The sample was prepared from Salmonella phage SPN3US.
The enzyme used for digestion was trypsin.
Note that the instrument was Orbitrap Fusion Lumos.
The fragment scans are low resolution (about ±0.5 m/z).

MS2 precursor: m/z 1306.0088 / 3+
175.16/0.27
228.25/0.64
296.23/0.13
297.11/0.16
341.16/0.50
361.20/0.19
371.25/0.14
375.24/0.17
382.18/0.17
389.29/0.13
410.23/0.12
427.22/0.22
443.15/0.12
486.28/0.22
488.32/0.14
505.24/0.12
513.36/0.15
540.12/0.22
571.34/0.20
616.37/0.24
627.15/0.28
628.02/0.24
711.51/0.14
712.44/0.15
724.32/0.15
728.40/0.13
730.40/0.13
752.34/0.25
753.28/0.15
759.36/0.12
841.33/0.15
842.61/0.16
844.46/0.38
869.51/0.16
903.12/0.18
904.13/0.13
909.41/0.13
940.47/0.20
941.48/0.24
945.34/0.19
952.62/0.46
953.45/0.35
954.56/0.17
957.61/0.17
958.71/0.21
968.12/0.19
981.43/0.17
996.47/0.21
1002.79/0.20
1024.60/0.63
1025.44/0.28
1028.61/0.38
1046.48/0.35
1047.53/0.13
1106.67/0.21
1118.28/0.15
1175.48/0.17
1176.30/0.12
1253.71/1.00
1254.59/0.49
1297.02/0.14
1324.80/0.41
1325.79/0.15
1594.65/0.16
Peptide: LNLFQLSAHPGIVQEGYDETDEIAPGAALGSLLLSVR with a sodium ion in place of a proton (+21.982 Da); the site is not settled - fairly high
Source protein: Putative major capsid protein (SPN3US_0075, G5DEG8)
Peak labels: 175.16 [y1] | 228.25 [b2] | 341.16 [b3] | 361.20 [y3] | 488.32 [b4] | 616.37 [b5] | 711.51 [b6-H2O] | 712.44 [b6-NH3] | 844.46 [y8] | 869.51 [b8-H2O] | 957.61 [y9] | 1024.60 [b9] | 1025.44 [b9 isotope] | 1028.61 [y10] | 1106.67 [y21++] | 1118.28 [b20++] | 1175.48 [b21++] | 1253.71 [y13] | 1254.59 [y13 isotope] | 1297.02 [b23++] | 1324.80 [y14] | 1325.79 [y14 isotope] | 1594.65 [y31++]